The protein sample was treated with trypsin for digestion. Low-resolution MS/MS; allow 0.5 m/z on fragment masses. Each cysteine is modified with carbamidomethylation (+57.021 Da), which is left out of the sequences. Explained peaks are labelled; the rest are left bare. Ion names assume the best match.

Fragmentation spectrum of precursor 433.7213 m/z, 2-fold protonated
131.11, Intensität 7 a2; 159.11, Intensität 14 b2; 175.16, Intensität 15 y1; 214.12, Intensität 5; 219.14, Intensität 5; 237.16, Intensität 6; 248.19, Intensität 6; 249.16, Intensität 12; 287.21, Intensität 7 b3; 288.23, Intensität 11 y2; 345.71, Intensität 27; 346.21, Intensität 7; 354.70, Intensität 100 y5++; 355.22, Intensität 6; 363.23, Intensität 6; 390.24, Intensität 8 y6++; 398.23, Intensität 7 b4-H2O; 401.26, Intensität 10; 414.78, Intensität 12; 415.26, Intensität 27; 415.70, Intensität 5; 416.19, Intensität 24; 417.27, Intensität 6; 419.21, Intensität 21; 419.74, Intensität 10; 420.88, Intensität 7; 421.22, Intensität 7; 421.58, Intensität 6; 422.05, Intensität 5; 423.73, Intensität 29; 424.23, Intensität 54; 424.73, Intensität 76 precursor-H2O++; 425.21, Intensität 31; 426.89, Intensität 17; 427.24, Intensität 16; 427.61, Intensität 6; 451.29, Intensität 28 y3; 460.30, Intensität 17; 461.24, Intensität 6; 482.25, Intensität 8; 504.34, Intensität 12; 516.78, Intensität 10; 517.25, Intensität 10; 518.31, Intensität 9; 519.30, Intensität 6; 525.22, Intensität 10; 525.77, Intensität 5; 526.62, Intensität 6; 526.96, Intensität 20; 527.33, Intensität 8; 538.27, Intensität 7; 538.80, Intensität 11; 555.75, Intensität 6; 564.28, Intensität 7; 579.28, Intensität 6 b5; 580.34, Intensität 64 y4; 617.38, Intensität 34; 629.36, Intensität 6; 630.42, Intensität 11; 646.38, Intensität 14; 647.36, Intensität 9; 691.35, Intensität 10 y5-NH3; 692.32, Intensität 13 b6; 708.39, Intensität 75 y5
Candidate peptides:
1. SAQEYLR	99%
Mods: none
Chemical formula: C37H59N11O13
Calculated monoisotopic mass: 865.4294 Da
Error: -1.5 ppm
Bonds covered: 6 of 6
Neutral mass: 865.428 Da